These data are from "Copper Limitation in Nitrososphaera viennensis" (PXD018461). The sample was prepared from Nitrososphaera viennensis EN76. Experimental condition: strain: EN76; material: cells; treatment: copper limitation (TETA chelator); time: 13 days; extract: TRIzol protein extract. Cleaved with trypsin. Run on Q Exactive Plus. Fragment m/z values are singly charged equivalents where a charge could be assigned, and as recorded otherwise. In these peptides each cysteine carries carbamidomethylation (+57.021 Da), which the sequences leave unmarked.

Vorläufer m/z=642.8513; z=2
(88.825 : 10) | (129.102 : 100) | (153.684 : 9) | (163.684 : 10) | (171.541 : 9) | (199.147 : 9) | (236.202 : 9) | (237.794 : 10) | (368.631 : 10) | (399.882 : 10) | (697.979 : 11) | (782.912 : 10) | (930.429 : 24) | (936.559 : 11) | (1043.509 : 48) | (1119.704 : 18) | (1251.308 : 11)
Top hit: KIIYLYNSDR 60%
Explained peaks: 1043.51 is y8; 930.43 is y7